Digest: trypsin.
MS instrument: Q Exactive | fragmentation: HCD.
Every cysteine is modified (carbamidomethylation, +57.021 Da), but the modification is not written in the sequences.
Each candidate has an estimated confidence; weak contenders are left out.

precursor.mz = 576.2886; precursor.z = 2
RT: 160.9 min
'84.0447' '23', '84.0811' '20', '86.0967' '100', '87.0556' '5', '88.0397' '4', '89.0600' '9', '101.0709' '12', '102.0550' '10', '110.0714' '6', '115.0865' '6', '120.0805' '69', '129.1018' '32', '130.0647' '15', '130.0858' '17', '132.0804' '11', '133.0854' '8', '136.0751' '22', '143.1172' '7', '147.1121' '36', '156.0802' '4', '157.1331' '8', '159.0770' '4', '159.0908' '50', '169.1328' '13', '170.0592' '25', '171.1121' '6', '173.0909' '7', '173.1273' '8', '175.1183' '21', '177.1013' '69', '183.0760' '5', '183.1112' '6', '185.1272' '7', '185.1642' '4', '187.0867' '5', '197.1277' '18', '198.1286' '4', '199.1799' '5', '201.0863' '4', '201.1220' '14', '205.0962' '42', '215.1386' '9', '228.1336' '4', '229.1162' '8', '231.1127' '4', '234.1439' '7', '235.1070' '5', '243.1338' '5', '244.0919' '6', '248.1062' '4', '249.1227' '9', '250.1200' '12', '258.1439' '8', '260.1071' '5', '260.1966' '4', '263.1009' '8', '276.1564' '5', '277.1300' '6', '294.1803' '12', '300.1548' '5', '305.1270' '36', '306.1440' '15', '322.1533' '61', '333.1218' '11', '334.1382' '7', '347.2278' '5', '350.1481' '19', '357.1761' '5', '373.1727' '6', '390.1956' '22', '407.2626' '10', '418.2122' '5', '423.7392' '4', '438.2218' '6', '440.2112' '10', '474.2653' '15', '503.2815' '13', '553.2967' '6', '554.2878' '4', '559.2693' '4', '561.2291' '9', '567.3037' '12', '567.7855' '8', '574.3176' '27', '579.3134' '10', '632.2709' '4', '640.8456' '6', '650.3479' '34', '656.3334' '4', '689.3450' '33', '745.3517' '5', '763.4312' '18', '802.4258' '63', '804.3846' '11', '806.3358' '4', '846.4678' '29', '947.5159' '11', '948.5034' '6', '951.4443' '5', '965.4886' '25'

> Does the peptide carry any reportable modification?
No, nothing to report.

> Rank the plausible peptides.
WYLDAINEK - 0.99

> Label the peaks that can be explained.
  84.0447 Imm-E-H2O
  84.0811 Imm-K-NH3
  86.0967 Imm-L/I
  87.0556 Imm-N
  88.0397 Imm-D
  102.0550 Imm-E
  129.1018 y1-H2O
  130.0858 y1-NH3
  136.0751 Imm-Y
  147.1121 y1
  159.0908 Imm-W
  258.1439 y2-H2O
  276.1564 y2
  300.1548 internal LDA
  322.1533 a2
  350.1481 b2
  357.1761 internal INE
  373.1727 y3-NH3
  390.1956 y3
  503.2815 y4
  574.3176 y5
  689.3450 y6
  802.4258 y7
  965.4886 y8

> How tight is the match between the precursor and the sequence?
The error is -2.8 ppm relative to the theoretical m/z of 576.2902.

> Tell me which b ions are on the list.
b2.

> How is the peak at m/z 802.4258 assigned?
The peak at m/z 802.4258 belongs to y7, i.e. the last 7 residues (LDAINEK), charge 1+.

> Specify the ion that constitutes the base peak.
The peak at m/z 86.0967 is assigned to Imm-L/I, which represents the immonium ion of leucine or isoleucine.